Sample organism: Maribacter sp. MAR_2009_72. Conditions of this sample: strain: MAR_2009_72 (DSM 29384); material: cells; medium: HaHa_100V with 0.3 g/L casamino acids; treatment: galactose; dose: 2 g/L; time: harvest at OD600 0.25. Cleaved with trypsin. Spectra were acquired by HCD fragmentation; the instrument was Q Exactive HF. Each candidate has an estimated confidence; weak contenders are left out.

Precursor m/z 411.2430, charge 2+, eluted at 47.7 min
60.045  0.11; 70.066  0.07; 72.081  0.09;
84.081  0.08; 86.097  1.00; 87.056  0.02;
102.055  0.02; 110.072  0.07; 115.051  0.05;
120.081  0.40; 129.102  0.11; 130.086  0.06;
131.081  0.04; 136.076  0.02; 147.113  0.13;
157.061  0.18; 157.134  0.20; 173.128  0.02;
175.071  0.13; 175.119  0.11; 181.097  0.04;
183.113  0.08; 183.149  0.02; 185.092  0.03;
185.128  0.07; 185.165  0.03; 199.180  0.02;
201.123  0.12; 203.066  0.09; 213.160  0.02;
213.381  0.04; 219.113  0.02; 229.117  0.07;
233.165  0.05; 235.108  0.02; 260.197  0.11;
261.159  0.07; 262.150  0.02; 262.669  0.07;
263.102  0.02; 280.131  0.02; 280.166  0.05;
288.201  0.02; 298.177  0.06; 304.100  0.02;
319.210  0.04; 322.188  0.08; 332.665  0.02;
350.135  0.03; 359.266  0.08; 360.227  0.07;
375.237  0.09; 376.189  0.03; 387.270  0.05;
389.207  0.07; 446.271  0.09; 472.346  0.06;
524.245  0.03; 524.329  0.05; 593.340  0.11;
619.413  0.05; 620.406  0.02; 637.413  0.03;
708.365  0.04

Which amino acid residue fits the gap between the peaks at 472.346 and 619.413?
Peak-to-peak difference 147.067; matches phenylalanine (F), residue mass 147.068.

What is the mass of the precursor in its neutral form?
Mass (neutral) 820.471 Da, computed as (m/z − 1.00728) × 2.

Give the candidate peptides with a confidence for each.
- SDFIVLK (near certain, 99%)

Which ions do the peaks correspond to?
60.045: a1
72.081: imm. V
84.081: imm. K-NH3
86.097: imm. L/I
120.081: imm. F
129.102: y1-H2O
130.086: y1-NH3
147.113: y1
175.071: a2
185.165: internal IV-CO
203.066: b2
213.160: internal IV
233.165: internal FI-CO
235.108: internal DF-CO
260.197: y2
261.159: internal FI
263.102: internal DF
350.135: b3
359.266: y3
360.227: internal FIV
472.346: y4
619.413: y5
Further peaks fit a co-eluting peptide: LDFALSR (2+, m/z 411.23): y1 175.119, b2 229.117, y2 262.150, y3 375.237, b3 376.189, y4 446.271, y5 593.340, y6 708.365